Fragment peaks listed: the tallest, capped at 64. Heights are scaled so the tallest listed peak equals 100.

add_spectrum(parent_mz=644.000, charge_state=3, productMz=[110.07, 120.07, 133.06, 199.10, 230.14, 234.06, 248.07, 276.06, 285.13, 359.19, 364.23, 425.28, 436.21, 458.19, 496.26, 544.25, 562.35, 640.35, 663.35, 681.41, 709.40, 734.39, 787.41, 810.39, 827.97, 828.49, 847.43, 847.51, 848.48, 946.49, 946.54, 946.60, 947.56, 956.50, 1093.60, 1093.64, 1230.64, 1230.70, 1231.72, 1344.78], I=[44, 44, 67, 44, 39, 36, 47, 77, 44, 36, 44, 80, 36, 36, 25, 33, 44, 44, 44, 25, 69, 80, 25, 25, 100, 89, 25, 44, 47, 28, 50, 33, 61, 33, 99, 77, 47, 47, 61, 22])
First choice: DC(+57.02)PTIIHFVLANINFR (prob. 90%)
Theoretical neutral mass: 1928.9931 Da
Explained intensity: 32%
Taxon: Homo sapiens
Measured neutral mass: 1928.978 Da
Residues whose order the peaks leave open: D1-C2, P3-I6, V9-L10, N12-R16
Peak assignments: {"imm. H": 110.07, "a2": 248.07, "b2": 276.06, "y6-NH3++": 359.19, "y5": 663.35, "y6": 734.39, "y14++": 827.97, "y8": 946.54, "y9": 1093.60, "y10": 1230.70}

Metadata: The sample is from Homo sapiens. The sample was digested using trypsin. Source instrument: TripleTOF 5600.